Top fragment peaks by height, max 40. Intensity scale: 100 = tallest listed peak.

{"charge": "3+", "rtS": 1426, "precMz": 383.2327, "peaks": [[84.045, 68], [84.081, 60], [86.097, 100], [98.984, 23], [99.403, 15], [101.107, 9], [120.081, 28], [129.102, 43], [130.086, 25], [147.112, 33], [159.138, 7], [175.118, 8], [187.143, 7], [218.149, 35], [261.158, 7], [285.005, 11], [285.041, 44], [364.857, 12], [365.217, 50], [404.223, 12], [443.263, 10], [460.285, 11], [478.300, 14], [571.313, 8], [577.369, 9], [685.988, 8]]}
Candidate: KLNSQVIFAK, probability 99%
Error: +0.2 ppm
Precursor neutral mass: 1146.676 Da
Order not fixed by the main ion series: K1-S4
Peak annotations: 84.045: Imm-Q-NH3; 84.081: Imm-K-NH3; 86.097: Imm-L/I; 101.107: a1; 120.081: Imm-F; 129.102: y1-H2O; 130.086: y1-NH3; 147.112: y1; 218.149: y2; 261.158: int. IF; 365.217: y3; 443.263: b4; 478.300: y4; 571.313: b5; 577.369: y5

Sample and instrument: Derived from Xenopus laevis. The study asks which phosphatase dephosphorylates Arpp19 at serine 109 to release Xenopus oocytes from prophase arrest in response to progesterone, and identifies PP2A-B55δ. Proteomic analysis by LC-MS/MS was used in support of this work. Enzymatic digestion was performed using trypsin. Which instrument? Q Exactive Plus.